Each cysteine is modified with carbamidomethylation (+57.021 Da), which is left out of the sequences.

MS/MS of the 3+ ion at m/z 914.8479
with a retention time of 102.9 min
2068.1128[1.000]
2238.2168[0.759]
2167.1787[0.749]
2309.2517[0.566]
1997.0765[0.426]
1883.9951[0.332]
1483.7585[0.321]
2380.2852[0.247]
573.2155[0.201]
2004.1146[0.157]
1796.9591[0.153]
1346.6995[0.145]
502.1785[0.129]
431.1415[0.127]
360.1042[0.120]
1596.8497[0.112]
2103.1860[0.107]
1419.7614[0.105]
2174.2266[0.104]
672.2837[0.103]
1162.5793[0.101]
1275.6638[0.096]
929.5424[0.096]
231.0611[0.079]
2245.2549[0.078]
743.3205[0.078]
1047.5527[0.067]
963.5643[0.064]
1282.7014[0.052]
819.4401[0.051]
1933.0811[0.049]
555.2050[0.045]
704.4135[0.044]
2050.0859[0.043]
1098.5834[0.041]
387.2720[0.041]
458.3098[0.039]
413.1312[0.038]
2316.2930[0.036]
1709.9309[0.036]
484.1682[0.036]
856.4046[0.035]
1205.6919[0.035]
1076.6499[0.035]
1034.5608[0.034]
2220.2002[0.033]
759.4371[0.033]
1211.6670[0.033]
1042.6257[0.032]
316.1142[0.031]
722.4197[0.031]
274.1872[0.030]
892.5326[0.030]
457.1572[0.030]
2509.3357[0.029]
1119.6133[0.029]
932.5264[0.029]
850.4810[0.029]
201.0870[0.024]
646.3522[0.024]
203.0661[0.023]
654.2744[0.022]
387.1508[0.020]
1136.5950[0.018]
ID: THSINALLIIGGFEAYLGLLELSAAR
Certainty: 90%
Precursor error: +3.7 ppm | Matched intensity: 6% | Backbone bonds with an ion: 8 of 25 | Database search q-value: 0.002 | Precursor neutral mass: 2741.522 Da | Stretches of unproven order: T1-L8, G11-A15, G18-L19, E21-R26
Peak assignments: 1796.9591 b17-NH3, 929.5424 y9, 963.5643 b9, 1205.6919 y11, 1076.6499 b10, 759.4371 y7, 1042.6257 y10, 850.4810 b8, 646.3522 y6

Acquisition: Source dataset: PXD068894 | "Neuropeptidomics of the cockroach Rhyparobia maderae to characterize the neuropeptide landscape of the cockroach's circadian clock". Neuropeptidomics of the Madeira cockroach nervous system to catalogue neuropeptides present in the circadian clock (accessory medulla). Pooled extracts of brain/retrocerebral complex and accessory medulla tissue were analysed by nanoLC-Orbitrap MS and matched against transcriptome-predicted precursors. Proteolysis: trypsin. Data were collected on Q Exactive Plus.